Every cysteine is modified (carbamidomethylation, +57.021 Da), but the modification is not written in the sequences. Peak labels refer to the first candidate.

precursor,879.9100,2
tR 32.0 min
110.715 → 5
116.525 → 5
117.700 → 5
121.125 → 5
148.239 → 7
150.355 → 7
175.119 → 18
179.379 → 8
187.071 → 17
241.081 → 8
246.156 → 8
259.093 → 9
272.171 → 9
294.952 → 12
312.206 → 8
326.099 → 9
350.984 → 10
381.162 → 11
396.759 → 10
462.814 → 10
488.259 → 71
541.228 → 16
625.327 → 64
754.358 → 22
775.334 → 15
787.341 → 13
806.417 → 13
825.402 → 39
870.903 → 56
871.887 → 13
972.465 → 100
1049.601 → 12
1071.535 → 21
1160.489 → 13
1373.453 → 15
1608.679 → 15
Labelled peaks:
175.12	y1
246.16	y2
488.26	y5
625.33	y6
754.36	y7
825.40	y8
972.47	y9
1071.54	y10
187.07	b2
787.34	b8
541.23	b6-18
870.90	precursor-18^2
241.08	int(EE-18)
259.09	int(EE)
Candidate sequences:
1. EGVSGEEVFAEHGGQAR, 99%
Modifications: none
Molecular formula: C73H111N23O28
Mass error: +4.9 ppm
Intensity explained: 68%
Protein: Sarcoplasmic reticulum histidine-rich calcium-binding protein (HRC, P23327)
Location: 116-132
Organism: Homo sapiens
Measured neutral mass: 1757.805 Da

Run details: This sample is of Homo sapiens origin. For these spectra the fragmentation method was HCD.